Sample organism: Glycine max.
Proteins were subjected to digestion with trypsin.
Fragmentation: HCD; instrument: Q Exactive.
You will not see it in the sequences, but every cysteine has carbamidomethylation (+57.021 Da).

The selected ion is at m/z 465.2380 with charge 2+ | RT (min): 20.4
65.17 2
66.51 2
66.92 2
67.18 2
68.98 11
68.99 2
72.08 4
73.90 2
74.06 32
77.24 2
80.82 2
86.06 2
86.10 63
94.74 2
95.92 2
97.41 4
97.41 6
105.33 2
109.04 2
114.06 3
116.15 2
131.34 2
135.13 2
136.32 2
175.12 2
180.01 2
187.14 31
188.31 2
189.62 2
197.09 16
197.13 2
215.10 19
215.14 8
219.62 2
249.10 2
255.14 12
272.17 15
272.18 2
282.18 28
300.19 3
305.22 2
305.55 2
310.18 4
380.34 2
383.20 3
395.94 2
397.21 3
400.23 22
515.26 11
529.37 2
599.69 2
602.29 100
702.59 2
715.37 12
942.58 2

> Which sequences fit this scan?
* (ac)-ATISDQPR - 0.99

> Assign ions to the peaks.
74.06 -> T immonium; 86.06 -> a1; 86.10 -> L/I immonium; 114.06 -> b1; 175.12 -> y1; 187.14 -> internal TI-CO; 197.09 -> b2-H2O; 197.13 -> internal TI-H2O; 215.10 -> b2; 215.14 -> internal TI; 255.14 -> y2-NH3; 272.17 -> y2; 300.19 -> a3; 310.18 -> b3-H2O; 383.20 -> y3-NH3; 397.21 -> b4-H2O; 400.23 -> y3; 515.26 -> y4; 602.29 -> y5; 715.37 -> y6

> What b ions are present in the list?
b1 and b2.

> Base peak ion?
Peak m/z 602.29 -> y5: the last 5 residues (SDQPR), charge 1+.

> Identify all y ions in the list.
y1, y2, y3, y4, y5 and y6.

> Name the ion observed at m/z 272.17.
The peak at m/z 272.17 is y2: the last 2 residues (PR), charge 1+.